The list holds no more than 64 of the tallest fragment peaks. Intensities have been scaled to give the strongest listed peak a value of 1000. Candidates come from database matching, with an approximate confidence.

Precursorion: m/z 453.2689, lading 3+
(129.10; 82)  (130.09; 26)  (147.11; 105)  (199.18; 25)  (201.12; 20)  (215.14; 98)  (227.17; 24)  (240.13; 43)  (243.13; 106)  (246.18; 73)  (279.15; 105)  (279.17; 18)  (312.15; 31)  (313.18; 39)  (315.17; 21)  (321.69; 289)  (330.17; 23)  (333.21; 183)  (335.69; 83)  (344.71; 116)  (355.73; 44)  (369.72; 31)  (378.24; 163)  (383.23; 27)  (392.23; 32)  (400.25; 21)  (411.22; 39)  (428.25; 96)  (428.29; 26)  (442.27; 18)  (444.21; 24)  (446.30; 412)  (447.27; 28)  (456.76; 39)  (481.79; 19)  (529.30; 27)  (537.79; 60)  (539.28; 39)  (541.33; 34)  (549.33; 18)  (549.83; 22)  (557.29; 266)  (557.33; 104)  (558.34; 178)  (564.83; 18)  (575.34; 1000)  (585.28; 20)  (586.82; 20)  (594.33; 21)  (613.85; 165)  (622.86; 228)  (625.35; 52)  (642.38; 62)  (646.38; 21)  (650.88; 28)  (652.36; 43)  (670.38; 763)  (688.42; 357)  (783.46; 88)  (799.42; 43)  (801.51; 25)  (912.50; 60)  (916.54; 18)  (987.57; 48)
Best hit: LEKADILELSVK [firm, 99%]
Molecular formula: C61H108N14O20
Calculated monoisotopic mass: 1356.7864 Da
Precursor error: -1.1 ppm
Backbone bonds with an ion: 11 of 11
Precursor neutral mass: 1356.785 Da
Peak labels:
(129.10; 82)(y1-H2O)  (130.09; 26)(y1-NH3)  (147.11; 105)(y1)  (199.18; 25)(IL-CO internal)  (201.12; 20)(LS internal)  (215.14; 98)(a2)  (227.17; 24)(IL internal)  (240.13; 43)(?)  (243.13; 106)(b2)  (246.18; 73)(y2)  (279.15; 105)(b5++)  (279.17; 18)(y5-H2O++)  (312.15; 31)(ELS-H2O internal)  (313.18; 39)(?)  (315.17; 21)(KAD internal)  (321.69; 289)(?)  (330.17; 23)(ELS internal)  (333.21; 183)(y3)  (335.69; 83)(b6++)  (344.71; 116)(y6++)  (355.73; 44)(?)  (369.72; 31)(?)  (378.24; 163)(?)  (383.23; 27)(b7-H2O++)  (392.23; 32)(b7++)  (400.25; 21)(?)  (411.22; 39)(?)  (428.25; 96)(KADI internal)  (428.29; 26)(y4-H2O)  (442.27; 18)(b4)  (444.21; 24)(EKAD internal)  (446.30; 412)(y4)  (447.27; 28)(parent-H2O+++)  (456.76; 39)(b8++)  (481.79; 19)(?)  (529.30; 27)(a5)  (537.79; 60)(?)  (539.28; 39)(b5-H2O)  (541.33; 34)(?)  (549.33; 18)(y10-H2O++)  (549.83; 22)(y10-NH3++)  (557.29; 266)(b5)  (557.33; 104)(y5-H2O)  (558.34; 178)(y10++)  (564.83; 18)(?)  (575.34; 1000)(y5)  (585.28; 20)(?)  (586.82; 20)(?)  (594.33; 21)(?)  (613.85; 165)(y11-H2O++)  (622.86; 228)(y11++)  (625.35; 52)(?)  (642.38; 62)(a6)  (646.38; 21)(?)  (650.88; 28)(?)  (652.36; 43)(b6-H2O)  (670.38; 763)(b6)  (688.42; 357)(y6)  (783.46; 88)(b7)  (799.42; 43)(?)  (801.51; 25)(y7)  (912.50; 60)(b8)  (916.54; 18)(y8)  (987.57; 48)(y9)

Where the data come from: Conditions of this sample: run type: standard. The peptide ions were fragmented by HCD. Sample: chemically synthesised peptides.